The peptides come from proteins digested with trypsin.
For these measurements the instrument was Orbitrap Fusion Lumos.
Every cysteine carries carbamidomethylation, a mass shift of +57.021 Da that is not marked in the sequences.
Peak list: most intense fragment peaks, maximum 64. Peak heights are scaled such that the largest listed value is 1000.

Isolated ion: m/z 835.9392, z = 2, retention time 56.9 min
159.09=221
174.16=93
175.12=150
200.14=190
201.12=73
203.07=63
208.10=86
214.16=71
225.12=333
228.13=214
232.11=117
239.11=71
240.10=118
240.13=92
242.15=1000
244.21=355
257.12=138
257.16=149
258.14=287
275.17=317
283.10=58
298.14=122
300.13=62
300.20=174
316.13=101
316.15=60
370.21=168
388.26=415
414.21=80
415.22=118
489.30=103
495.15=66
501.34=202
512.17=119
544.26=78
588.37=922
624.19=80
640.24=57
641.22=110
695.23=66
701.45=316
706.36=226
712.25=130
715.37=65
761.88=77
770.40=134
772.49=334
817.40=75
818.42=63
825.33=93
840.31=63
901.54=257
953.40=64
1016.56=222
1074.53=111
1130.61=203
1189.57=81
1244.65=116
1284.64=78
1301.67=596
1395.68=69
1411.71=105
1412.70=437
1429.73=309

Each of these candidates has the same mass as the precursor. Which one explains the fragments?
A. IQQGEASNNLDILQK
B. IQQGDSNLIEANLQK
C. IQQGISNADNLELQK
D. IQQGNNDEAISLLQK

IQQGNNDEAISLLQK, option D.

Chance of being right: 99%
Fragment matches: internal IS 201.12, a2 214.16, b2-NH3 225.12, b2 242.15, internal QQ 257.12, y2-H2O 257.16, y2-NH3 258.14, y2 275.17, internal QGN 300.13, b3 370.21, y3 388.26, y4 501.34, y5 588.37, y6 701.45, y13-H2O^2 706.36, y13^2 715.37, y14-H2O^2 770.40, y7 772.49, y8 901.54, b9-NH3 953.40, y9 1016.56, y10 1130.61, y11 1244.65, y12-NH3 1284.64, y12 1301.67, y13-H2O 1411.71, y13-NH3 1412.70, y13 1429.73
Looks chimeric with: DSIVNGFNNAM(ox)HDGVVCNEQIR, 3+, precursor 835.71. Ions: y1 175.12, b2 203.07, b3 316.15, b4 415.22, y9 1074.53, y10 1189.57